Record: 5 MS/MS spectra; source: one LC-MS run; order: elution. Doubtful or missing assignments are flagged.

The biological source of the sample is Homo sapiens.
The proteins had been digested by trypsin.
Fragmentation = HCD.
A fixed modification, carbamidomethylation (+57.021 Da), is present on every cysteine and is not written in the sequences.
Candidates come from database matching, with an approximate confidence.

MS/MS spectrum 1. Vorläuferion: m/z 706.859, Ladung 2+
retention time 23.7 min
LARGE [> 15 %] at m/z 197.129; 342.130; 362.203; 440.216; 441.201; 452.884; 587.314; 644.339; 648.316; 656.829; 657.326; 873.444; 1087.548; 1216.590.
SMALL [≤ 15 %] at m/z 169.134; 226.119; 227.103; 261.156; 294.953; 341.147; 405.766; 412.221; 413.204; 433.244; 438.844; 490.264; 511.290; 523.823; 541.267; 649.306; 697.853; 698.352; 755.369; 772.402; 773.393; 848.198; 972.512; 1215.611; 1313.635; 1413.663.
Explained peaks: y3 +GGK 261.156, y4 +T 362.203, y5 +A 433.244, y6 +G 490.264, y7 +P 587.314, y8 +G 644.339, y9 +Q 772.402, y10 +T 873.444, y11 +V 972.512, y12 +D 1087.548, y13 +Q[Deamidated] 1216.590, y14 +P 1313.635, y14(2+) 657.326, b2 +VP 197.129, b4 +Q[Deamidated]D 441.201, y9-NH3 755.369, y14-H2O(2+) 648.316, a2 169.134, a4 413.204, p-H2O(2+) 697.853, p-NH3(2+) 698.352, int PGA 226.119, int PQ[Deamidated] 227.103, int PQ[Deamidated]D 342.130
Match: VPQ[Deamidated]DVTQGPGATGGK
P(correct): 0.95
Modifications: deamidation on Q3 | Formula: C59H97N17O23 | Calculated monoisotopic mass: 1411.6943 Da | Protein's organism: Homo sapiens | Precursor neutral mass: 1411.703 Da

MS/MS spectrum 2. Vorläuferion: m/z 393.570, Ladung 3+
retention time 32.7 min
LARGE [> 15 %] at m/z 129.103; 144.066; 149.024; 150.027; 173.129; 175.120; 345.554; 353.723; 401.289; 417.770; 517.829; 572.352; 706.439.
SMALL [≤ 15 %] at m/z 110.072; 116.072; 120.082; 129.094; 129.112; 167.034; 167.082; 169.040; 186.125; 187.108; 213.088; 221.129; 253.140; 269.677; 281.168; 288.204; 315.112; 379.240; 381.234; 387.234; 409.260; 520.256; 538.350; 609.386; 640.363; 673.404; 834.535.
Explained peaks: y1 +R 175.120, y2 +L 288.204, y3 +L 401.289, y4 +H 538.350, y4(2+) 269.677, y5 +A 609.386, y6 +P 706.439, y6(2+) 353.723, y7 +K 834.535, y7(2+) 417.770, y9(2+) +SL 517.829, y9(3+) 345.554, y7-NH3(2+) 409.260, immonium H 110.072
Match: [Carbamyl]-TSLKPAHLLR
P(correct): 0.90
Modifications: carbamylation on the N-terminus | Formula: C52H91N17O14 | Calculated monoisotopic mass: 1177.6931 Da | Protein's organism: Homo sapiens | Precursor neutral mass: 1177.688 Da

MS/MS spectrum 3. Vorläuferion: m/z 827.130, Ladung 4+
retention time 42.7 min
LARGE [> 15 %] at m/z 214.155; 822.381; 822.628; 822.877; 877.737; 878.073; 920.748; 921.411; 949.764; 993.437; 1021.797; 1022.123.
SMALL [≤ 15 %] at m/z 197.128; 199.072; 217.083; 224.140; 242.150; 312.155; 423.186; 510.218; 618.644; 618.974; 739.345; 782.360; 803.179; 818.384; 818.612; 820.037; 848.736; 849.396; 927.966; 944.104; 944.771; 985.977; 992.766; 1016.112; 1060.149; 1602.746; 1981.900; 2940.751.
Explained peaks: y15(3+) 618.644, y21(3+) 848.736, y22(3+) +S 877.737, y23(3+) +E 920.748, y24(3+) +S 949.764, y25(3+) +E 992.766, y26(3+) +S 1021.797, b2 +QL 242.150, b2-H2O 224.140, b3-NH3 312.155, a2 214.155, p-H2O(4+) 822.381, p-NH3(4+) 822.628, int SE-H2O 199.072, int SE 217.083, y15(3+) M+1 618.974, p-NH3(4+) M+1 822.877, y22(3+) M+1 878.073, y26(3+) M+1 1022.123
Match: QLSESESSLEMDDERYFNEMSAQGLRPR as its M+1 isotope
P(correct): 0.85
Modifications: none | Formula: C136H214N40O52S2 | Calculated monoisotopic mass: 3303.4772 Da | Protein's organism: Homo sapiens | Precursor neutral mass: 3304.491 Da (M+1 peak)

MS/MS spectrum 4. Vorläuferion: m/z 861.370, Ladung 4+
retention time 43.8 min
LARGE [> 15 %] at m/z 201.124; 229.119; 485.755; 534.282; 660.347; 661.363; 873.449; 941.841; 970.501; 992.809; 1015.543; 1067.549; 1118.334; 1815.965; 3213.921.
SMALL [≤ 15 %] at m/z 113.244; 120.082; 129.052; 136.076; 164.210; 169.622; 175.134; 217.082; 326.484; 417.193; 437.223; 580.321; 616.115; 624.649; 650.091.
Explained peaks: y5 661.363, y7 +PD 873.449, y7(2+) 437.223, y8 +P 970.501, y8(2+) 485.755, y9 +P 1067.549, y9(2+) 534.282, b2 +VE 229.119, a2 201.124, int DT 217.082, immonium F 120.082
Match: VEEEDEEDHMWGQDSTLQ[Deamidated]DTPPPDPEIFR
P(correct): 0.25
Alternatives: VEEEDEEDHMWGQ[Deamidated]DSTLQDTPPPDPEIFR (confidence 0.25); VEEEDEEDHMWGQDSTLQDTPPPDPEIFR as its M+1 isotope (confidence 0.05)
Precursor neutral mass: 3441.451 Da

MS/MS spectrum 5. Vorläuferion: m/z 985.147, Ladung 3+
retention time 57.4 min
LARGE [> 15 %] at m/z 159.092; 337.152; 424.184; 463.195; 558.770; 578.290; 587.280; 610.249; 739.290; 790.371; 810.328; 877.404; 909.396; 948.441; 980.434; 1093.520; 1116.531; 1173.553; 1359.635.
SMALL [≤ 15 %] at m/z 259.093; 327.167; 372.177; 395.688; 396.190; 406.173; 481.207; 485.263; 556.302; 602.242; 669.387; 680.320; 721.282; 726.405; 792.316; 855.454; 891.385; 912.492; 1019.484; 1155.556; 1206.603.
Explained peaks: y6 578.290, y8 +PD 790.371, y8(2+) 395.688, y9 +S 877.404, y10 +A 948.441, y11 +A 1019.484, y12 +P 1116.531, y12(2+) 558.770, y13 +G 1173.553, y13(2+) 587.280, y14 +W 1359.635, y14(2+) 680.320, b3-NH3 337.152, b4-NH3 424.184, b5-NH3 481.207, b6-NH3 610.249, b7-NH3 739.290, b8-NH3 810.328, b9-NH3 909.396, b10-NH3 980.434, b11-NH3 1093.520, b12-NH3 1206.603, int EE 259.093, int PAAS 327.167, int LEE 372.177, int LLEE 485.263, immonium W 159.092
Match: QPQSGEEAVALLEELWGPAASPDGSSATR
P(correct): 0.90
Modifications: none | Formula: C126H197N35O47 | Calculated monoisotopic mass: 2952.4101 Da | Protein's organism: Homo sapiens | Precursor neutral mass: 2952.419 Da